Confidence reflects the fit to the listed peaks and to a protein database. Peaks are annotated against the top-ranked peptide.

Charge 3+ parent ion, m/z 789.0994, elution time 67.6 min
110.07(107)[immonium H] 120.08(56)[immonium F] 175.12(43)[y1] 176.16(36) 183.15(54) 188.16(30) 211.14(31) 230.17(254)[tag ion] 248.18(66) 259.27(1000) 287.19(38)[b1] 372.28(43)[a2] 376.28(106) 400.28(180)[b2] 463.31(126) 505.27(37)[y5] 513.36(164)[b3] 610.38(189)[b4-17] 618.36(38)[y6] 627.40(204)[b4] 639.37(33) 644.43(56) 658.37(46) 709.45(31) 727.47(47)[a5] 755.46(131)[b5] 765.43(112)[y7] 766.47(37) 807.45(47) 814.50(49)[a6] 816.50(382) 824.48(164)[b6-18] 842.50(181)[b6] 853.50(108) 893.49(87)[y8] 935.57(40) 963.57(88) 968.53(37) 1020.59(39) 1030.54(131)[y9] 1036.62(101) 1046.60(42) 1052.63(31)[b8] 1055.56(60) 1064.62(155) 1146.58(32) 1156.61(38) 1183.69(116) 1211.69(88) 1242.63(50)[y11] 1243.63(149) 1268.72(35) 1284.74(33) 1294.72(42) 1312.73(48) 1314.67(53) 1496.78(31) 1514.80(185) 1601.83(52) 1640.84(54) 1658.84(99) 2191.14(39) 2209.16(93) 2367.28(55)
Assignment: [+229.1629]-GLLNQSPIAPDHQFLTTGAR
Conf.: 0.99
Mods: a TMT 6/10/11-plex tag on the N-terminus | Molecular formula: C102[13C]4H170N29[15N]O31 | Backbone bonds with an ion: 14 of 19 | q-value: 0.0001 | Species: Bacillus subtilis | Measured neutral mass: 2364.276 Da
Probable co-eluting peptide: [+229.1629]-NK[+229.1629]DFTFTSDSGVFSK[+229.1629] (3+), giving y1 376.28, y2 463.31, y4 709.45, y5 766.47, b3 816.50, y6 853.50, b4 963.57, y7 968.53, y8 1055.56, b5 1064.62, y9 1156.61, b6 1211.69, b7 1312.73, b9 1514.80, b10 1601.83, b11 1658.84

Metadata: Taxonomy: Bacillus subtilis PY79. Conditions of this sample: strain: PY79; material: mature spores; extract: high pH reversed-phase peptide fraction; fraction: 6. Cleaved with trypsin. The data come from Orbitrap Fusion.